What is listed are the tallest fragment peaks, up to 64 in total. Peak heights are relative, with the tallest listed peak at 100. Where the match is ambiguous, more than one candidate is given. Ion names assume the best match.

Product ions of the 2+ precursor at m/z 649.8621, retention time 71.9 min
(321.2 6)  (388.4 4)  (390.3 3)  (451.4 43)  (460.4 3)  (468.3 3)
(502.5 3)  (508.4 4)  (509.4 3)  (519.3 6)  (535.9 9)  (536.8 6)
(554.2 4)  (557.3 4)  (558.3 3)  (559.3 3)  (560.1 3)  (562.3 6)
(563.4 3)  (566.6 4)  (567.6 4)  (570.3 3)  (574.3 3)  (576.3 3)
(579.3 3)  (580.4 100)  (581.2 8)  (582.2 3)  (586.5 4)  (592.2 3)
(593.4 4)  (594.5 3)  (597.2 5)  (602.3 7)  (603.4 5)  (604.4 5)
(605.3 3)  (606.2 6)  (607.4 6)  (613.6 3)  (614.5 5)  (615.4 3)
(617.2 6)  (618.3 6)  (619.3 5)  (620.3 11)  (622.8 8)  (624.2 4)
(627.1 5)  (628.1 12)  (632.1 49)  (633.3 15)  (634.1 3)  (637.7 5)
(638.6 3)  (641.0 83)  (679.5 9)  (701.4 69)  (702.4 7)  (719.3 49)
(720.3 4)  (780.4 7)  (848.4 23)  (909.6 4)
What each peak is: 390.3 b3 | 451.4 y1 | 519.3 b4 | 580.4 y2 | 581.2 y2 M+1 | 602.3 b5-H2O | 620.3 b5 | 641.0 precursor-H2O 2+ | 679.5 y3 | 701.4 b6-H2O | 702.4 b6-H2O M+1 | 719.3 b6 | 720.3 b6 M+1 | 780.4 y4 | 848.4 b7 | 909.6 y5
Rank 1: [Acetyl]-ALYETVEK[TMTpro] (firm, 99%)
Chemical formula: C53[13C]7H96N10[15N]2O19
Monoisotopic mass: 1297.7090 Da
Precursor error: +0.5 ppm
Precursor neutral mass: 1297.710 Da
Residues the ladder does not order: A1-Y3

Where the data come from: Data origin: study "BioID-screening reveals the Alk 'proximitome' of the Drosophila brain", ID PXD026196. Sample source (organism): Drosophila melanogaster. Sample details: material: larval brain; extract: streptavidin pull-down of biotinylated proteins. The protease here was trypsin. Instrument: Orbitrap Fusion Lumos, CID. The fragment scans are low resolution (about ±0.5 m/z).